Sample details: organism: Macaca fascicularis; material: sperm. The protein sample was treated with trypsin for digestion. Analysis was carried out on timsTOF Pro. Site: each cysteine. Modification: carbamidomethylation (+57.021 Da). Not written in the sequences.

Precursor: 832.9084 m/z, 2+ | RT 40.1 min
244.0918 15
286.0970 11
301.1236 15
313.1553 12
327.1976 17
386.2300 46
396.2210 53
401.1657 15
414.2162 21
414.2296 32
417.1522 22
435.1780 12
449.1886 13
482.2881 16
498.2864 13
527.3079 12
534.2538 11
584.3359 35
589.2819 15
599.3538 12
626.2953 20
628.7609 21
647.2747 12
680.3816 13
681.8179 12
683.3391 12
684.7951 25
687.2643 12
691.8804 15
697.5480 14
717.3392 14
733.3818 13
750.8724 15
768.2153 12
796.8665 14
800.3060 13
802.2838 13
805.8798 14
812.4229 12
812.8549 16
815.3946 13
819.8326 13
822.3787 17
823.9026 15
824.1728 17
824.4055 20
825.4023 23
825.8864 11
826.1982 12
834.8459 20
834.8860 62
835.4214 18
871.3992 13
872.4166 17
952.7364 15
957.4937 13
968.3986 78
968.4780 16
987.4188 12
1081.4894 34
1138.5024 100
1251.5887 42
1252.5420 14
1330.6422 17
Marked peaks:
968.3986,y8
1081.4894,y9 +I
1138.5024,y10 +G
1251.5887,y11 +L
626.2953,y11^2
414.2296,b4
527.3079,b5 +L
584.3359,b6 +G
717.3392,y13-18^2
396.2210,b4-18
823.9026,p-18^2
824.4055,p-17^2
Suggested sequence: VNSILGIDSAYDQNR [high, 90%]
PTMs: none
Chemical formula: C70H113N21O26
Theoretical neutral mass: 1663.8166 Da
Explained intensity: 35%
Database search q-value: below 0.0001